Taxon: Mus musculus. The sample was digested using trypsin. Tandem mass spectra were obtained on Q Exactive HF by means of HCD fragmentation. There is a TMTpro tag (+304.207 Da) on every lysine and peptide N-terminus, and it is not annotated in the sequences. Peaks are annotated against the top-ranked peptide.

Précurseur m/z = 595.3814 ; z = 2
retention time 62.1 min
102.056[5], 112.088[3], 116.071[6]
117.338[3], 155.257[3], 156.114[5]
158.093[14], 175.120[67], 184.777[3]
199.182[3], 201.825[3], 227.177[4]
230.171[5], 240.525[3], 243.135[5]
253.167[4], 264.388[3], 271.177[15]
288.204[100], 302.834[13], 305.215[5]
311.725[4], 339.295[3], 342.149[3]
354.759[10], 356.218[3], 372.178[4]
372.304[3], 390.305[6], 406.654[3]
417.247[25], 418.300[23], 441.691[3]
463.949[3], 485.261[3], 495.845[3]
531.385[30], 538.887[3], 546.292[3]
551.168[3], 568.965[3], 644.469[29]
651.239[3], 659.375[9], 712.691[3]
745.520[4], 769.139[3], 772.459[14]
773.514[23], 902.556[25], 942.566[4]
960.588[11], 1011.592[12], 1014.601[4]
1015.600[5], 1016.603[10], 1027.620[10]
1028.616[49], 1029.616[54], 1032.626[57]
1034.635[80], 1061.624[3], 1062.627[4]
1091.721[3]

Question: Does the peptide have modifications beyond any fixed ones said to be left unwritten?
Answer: No, none.

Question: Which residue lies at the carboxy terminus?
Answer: Arginine, written R.

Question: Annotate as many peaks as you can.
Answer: Imm-E (102.056), Imm-R-NH3 (112.088), y1-NH3 (158.093), y1 (175.120), internal LI-CO (199.182), internal LI (227.177), internal IE (243.135), y2-NH3 (271.177), y2 (288.204), whole tag (305.215), internal LIE (356.218), internal IEE (372.178), a1 (390.305), y3 (417.247), b1 (418.300), internal LIEE (485.261), b2 (531.385), y4 (546.292), b3 (644.469), y5 (659.375), a4 (745.520), y6 (772.459), b4 (773.514), b5 (902.556)

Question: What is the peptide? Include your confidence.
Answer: LLIEELR
Reliability: probable, 90%
Competing matches: LILEELR [outside chance, 5%]
I/L variants: identical fragment masses.